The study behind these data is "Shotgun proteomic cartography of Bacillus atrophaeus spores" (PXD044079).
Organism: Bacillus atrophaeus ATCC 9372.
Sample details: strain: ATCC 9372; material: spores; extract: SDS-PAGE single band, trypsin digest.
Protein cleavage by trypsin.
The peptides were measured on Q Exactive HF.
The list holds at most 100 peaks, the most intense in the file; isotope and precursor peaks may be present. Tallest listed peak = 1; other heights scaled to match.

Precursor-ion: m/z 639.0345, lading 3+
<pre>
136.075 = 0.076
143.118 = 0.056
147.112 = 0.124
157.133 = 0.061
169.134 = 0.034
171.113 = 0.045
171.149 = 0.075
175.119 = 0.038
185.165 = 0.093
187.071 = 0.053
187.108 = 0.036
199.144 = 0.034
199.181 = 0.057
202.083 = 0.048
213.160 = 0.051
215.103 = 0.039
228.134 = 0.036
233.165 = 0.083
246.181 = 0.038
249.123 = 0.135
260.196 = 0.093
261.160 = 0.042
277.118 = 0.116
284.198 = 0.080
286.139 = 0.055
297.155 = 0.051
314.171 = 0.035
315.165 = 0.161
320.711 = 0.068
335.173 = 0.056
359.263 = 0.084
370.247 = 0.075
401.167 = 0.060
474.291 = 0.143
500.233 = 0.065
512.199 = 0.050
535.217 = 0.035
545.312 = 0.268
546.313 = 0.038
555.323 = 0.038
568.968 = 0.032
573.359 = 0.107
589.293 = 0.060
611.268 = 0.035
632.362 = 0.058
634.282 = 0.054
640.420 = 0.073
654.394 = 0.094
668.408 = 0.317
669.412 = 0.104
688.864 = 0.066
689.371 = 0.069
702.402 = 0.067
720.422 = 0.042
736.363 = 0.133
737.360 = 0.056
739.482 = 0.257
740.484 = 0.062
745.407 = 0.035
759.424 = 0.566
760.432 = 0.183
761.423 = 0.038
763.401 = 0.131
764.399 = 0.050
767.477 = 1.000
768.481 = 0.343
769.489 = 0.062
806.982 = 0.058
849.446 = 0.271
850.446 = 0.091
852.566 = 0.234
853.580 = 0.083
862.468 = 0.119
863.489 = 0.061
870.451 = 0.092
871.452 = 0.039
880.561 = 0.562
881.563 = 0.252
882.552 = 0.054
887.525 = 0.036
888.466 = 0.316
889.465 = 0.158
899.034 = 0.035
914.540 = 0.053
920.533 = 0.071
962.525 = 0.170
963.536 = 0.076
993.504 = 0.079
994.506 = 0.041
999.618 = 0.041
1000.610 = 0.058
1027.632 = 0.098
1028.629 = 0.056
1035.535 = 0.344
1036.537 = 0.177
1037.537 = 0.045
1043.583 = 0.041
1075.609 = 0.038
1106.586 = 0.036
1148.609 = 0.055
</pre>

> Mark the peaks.
y1 at 147.11; int IV-CO at 185.17; int EG at 187.07; int VD-CO at 187.11; a2 at 199.18; int IV at 213.16; int VD at 215.10; int IF-CO at 233.17; int FE-CO at 249.12; y2 at 260.20; int IF at 261.16; int FE at 277.12; int DGI at 286.14; int VDV at 314.17; y3 at 359.26; int GEVD at 401.17; y4 at 474.29; b5 at 555.32; y5 at 573.36; b6 at 668.41; b6 iso1 at 669.41; y6 at 702.40; a7 at 739.48; a7 iso1 at 740.48; y7 at 759.42; y7 iso1 at 760.43; b7 at 767.48; b7 iso1 at 768.48; b7 iso2 at 769.49; a8 at 852.57; y8-H2O at 870.45; y8-H2O iso1 at 871.45; b8 at 880.56; b8 iso1 at 881.56; y8 at 888.47; y8 iso1 at 889.47; b9 at 1027.63; b9 iso1 at 1028.63; y9 at 1035.54; y9 iso1 at 1036.54; y9 iso2 at 1037.54; y10 at 1148.61

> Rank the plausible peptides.
LIRDGIVIFEGEVDVLK, 99%
Probably co-isolated: GLLMVMSGIEVK, 2+, precursor 638.85. Ions: b2 at 171.11; y2 at 246.18; b3 at 284.20; y6 at 632.36; y7 at 763.40; y8 at 862.47; y9 at 993.50; y10 at 1106.59